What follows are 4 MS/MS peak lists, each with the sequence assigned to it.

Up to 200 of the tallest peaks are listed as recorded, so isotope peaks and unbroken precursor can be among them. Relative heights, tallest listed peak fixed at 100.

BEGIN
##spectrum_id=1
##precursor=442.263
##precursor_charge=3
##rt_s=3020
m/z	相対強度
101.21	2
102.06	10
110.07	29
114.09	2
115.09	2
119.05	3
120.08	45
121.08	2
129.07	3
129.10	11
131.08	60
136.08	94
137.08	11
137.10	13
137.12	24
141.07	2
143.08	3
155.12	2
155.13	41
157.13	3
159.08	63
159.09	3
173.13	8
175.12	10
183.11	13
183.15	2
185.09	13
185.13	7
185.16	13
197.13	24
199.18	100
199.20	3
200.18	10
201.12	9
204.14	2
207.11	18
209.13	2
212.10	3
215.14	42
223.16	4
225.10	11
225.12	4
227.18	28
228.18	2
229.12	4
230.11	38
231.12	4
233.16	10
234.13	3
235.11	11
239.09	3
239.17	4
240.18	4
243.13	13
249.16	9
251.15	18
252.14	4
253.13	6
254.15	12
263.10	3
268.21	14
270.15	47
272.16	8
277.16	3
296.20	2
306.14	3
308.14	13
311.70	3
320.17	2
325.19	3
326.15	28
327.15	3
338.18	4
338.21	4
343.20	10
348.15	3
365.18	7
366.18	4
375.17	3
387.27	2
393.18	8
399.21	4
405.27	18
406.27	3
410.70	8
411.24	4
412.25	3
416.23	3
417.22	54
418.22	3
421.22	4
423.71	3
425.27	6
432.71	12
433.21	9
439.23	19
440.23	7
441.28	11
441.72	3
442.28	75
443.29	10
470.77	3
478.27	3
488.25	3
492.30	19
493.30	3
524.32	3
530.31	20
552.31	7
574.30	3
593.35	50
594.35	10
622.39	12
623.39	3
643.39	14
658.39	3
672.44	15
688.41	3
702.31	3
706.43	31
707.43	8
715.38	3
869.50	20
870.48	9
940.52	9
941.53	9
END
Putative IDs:
* LLSAAYITSHLK[Label:13C(6)15N(2)], probability 99%
Chemical formula: C55[13C]6H101N13[15N]2O17
Intensity explained: 43%
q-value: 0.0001
Taxon: Homo sapiens
Order not fixed by the main ion series: S3-A4
Peak annotations: 110.07 -> H immonium, 136.08 -> Y immonium, 137.08 -> Y immonium M+1, 137.12 -> y1-H2O, 155.13 -> y1, 199.18 -> a2, 200.18 -> a2 M+1, 212.10 -> SAA-H2O internal, 227.18 -> b2, 230.11 -> SAA internal, 231.12 -> SAA internal M+1, 254.15 -> LSA-H2O internal, 268.21 -> y2, 272.16 -> LSA internal, 296.20 -> b3-H2O, 306.14 -> AAY internal, 308.14 -> TSH-H2O internal, 326.15 -> TSH internal, 327.15 -> TSH internal M+1, 343.20 -> LSAA internal, 393.18 -> SAAY internal, 405.27 -> y3, 406.27 -> y3 M+1, 439.23 -> ITSH internal, 440.23 -> ITSH internal M+1, 470.77 -> y8++, 492.30 -> y4, 493.30 -> y4 M+1, 593.35 -> y5, 594.35 -> y5 M+1, 688.41 -> y6-H2O, 706.43 -> y6, 707.43 -> y6 M+1, 869.50 -> y7, 940.52 -> y8

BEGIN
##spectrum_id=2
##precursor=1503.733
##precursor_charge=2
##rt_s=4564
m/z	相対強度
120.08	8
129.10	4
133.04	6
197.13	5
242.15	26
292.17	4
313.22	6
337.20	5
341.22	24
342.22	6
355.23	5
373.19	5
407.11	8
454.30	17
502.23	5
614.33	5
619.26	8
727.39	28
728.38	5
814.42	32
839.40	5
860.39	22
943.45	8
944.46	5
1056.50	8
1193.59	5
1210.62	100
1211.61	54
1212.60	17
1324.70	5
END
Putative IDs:
* AAVVLC[Carbamidomethyl]MDVGFTMSNSIPGIESPFEQAK[Label:13C(6)15N(2)], probability 90%
Chemical formula: C125[13C]6H208N30[15N]2O42S3
Intensity explained: 81%
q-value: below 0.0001
Taxon: Homo sapiens
Order not fixed by the main ion series: A1-V3, M7-D8, V9-I17, P18-E21, P23-K28
Peak annotations: 120.08 -> F immonium, 133.04 -> C(cam) immonium, 242.15 -> b3, 313.22 -> a4, 337.20 -> y3-NH3, 341.22 -> b4, 342.22 -> b4 M+1, 373.19 -> VLC[Carbamidomethyl] internal, 407.11 -> C[Carbamidomethyl]MD internal, 454.30 -> b5, 614.33 -> b6, 727.39 -> y6, 814.42 -> y7, 860.39 -> b8, 1193.59 -> y11-NH3, 1210.62 -> y11, 1211.61 -> y11 M+1

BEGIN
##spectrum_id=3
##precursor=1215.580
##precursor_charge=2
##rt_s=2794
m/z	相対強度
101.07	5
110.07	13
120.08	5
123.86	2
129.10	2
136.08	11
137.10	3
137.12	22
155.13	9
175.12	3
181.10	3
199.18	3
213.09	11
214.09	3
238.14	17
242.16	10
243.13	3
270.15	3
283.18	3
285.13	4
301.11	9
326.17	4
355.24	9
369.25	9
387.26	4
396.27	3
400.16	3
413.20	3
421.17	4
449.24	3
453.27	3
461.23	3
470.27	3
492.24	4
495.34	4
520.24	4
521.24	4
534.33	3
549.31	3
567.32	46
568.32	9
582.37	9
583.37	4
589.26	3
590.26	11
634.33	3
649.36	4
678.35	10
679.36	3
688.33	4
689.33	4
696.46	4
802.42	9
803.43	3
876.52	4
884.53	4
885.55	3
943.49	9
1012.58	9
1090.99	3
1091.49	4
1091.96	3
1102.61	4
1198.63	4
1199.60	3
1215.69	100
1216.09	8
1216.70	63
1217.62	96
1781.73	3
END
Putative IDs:
* IK[Label:13C(6)15N(2)]HFDGEDYTC[Carbamidomethyl]ITFQPDLSK[Label:13C(6)15N(2)], probability 99%
Chemical formula: C96[13C]12H160N22[15N]4O35S
Intensity explained: 31%
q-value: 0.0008
Taxon: Homo sapiens
Order not fixed by the main ion series: I1-K2, G6-I12, T13-Q15
Peak annotations: 101.07 -> Q immonium, 110.07 -> H immonium, 120.08 -> F immonium, 136.08 -> Y immonium, 137.12 -> y1-H2O, 155.13 -> y1, 242.16 -> y2, 326.17 -> PDL internal, 355.24 -> y3, 369.25 -> b3-H2O, 387.26 -> b3, 400.16 -> HFD internal, 413.20 -> PDLS internal, 470.27 -> y4, 534.33 -> b4, 549.31 -> y5-H2O, 567.32 -> y5, 568.32 -> y5 M+1, 649.36 -> b5, 678.35 -> y6-NH3, 679.36 -> y6-NH3 M+1, 943.49 -> y8, 1090.99 -> y18++, 1091.49 -> y18++ M+1, 1199.60 -> y10-NH3

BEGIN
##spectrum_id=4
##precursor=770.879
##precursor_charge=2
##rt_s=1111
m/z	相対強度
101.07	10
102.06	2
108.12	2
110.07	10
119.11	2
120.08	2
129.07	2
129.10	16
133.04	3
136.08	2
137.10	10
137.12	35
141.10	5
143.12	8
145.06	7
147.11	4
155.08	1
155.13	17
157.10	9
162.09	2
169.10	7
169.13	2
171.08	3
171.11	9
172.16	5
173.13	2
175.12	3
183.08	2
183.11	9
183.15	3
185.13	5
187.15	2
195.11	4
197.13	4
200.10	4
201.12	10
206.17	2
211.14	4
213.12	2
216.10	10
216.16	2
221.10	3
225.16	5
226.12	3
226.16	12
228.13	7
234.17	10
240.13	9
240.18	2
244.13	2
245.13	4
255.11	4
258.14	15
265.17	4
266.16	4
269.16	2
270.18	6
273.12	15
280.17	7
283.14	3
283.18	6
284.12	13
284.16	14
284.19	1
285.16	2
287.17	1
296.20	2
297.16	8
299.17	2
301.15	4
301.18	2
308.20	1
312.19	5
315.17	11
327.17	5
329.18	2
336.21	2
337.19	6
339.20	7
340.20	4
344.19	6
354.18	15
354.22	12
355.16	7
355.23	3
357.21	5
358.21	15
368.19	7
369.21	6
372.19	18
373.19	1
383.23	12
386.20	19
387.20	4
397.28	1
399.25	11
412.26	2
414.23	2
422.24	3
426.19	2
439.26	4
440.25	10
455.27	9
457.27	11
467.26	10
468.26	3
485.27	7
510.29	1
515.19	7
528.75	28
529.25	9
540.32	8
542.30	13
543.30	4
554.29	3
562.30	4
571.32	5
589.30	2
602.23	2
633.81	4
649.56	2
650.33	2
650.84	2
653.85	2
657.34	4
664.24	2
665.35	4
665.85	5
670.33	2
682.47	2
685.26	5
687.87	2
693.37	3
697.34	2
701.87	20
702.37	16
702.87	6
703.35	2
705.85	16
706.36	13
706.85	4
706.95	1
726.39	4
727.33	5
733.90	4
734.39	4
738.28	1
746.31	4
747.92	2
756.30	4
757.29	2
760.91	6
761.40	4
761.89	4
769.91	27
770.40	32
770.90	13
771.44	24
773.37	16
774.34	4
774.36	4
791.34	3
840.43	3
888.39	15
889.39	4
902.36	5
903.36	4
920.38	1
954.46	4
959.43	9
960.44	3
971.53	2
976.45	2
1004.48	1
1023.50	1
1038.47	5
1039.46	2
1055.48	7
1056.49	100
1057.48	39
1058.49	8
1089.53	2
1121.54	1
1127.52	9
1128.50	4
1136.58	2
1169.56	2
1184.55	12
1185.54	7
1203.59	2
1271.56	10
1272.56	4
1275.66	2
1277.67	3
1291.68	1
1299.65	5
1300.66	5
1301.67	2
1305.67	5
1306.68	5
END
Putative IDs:
* VGLSGAPADAC[Carbamidomethyl]STAQK[Label:13C(6)15N(2)], probability 99%
Chemical formula: C56[13C]6H105N17[15N]2O24S
Intensity explained: 43%
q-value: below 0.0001
Taxon: Homo sapiens
Order not fixed by the main ion series: V1-G2, A10-C11
Peak annotations: 101.07 -> Q immonium, 129.10 -> a2, 133.04 -> C(cam) immonium, 137.12 -> y1-H2O, 155.13 -> y1, 157.10 -> b2, 216.10 -> SGA internal, 226.12 -> GAP internal, 240.13 -> APA internal, 258.14 -> GLS internal, 265.17 -> y2-H2O, 266.16 -> y2-NH3, 270.18 -> b3, 283.14 -> TAQ-H2O internal, 283.18 -> y2, 284.12 -> PAD internal, 297.16 -> GAPA internal, 301.15 -> TAQ internal, 315.17 -> GLSG internal, 329.18 -> LSGA internal, 336.21 -> y3-H2O, 337.19 -> y3-NH3, 339.20 -> b4-H2O, 354.22 -> y3, 355.16 -> APAD internal, 357.21 -> b4, 414.23 -> b5, 455.27 -> y4, 457.27 -> a6, 467.26 -> b6-H2O, 468.26 -> b6-H2O M+1, 485.27 -> b6, 515.19 -> PADAC[Carbamidomethyl] internal, 528.75 -> y10++, 529.25 -> y10++ M+1, 542.30 -> y5, 543.30 -> y5 M+1, 773.37 -> y7, 888.39 -> y8, 959.43 -> y9, 960.44 -> y9 M+1, 1038.47 -> y10-H2O, 1039.46 -> y10-NH3, 1056.49 -> y10, 1057.48 -> y10 M+1, 1058.49 -> y10 M+2, 1127.52 -> y11, 1184.55 -> y12, 1185.54 -> y12 M+1, 1271.56 -> y13, 1272.56 -> y13 M+1

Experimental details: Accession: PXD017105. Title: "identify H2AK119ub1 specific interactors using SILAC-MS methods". The specimen is from Homo sapiens. The sample: strain: HEK293T; material: nuclear extract pull-down; extract: mononucleosome pull-down, in-gel digest; bait: H2AK119ub1 mononucleosome and unmodified H2A mononucleosome mixed. The digestion used trypsin. Mass spectrometer: Q Exactive. Fragmentation method: HCD.